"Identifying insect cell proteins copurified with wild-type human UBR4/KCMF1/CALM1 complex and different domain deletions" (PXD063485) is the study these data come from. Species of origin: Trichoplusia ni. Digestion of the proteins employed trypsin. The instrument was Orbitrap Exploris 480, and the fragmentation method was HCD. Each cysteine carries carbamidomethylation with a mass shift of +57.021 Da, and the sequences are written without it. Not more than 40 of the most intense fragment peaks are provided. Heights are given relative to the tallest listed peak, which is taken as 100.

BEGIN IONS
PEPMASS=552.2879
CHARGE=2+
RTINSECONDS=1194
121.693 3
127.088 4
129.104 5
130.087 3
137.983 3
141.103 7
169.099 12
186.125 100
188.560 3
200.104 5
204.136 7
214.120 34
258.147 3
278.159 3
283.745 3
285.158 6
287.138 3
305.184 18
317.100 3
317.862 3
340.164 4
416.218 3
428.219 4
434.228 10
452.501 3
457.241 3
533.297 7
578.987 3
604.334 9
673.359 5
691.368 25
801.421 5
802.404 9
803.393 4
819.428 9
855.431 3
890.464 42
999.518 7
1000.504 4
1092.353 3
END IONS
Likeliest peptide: NVAQSAVETGK
Estimated confidence: near certain
Alternatives: -
Molecular formula: C45H78N14O18
Calculated monoisotopic mass: 1102.5619 Da
Precursor error: -0.5 ppm
Matched intensity: 79%
Neutral mass: 1102.561 Da
Peak labels:
- 129.10: y1-H2O
- 130.09: y1-NH3
- 186.13: a2
- 200.10: internal AQ
- 204.14: y2
- 214.12: b2
- 258.15: y5-H2O++
- 285.16: b3
- 287.14: internal AQS
- 305.18: y3
- 416.22: y4-H2O
- 434.23: y4
- 533.30: y5
- 604.33: y6
- 673.36: y7-H2O
- 691.37: y7
- 801.42: y8-H2O
- 802.40: y8-NH3
- 819.43: y8
- 890.46: y9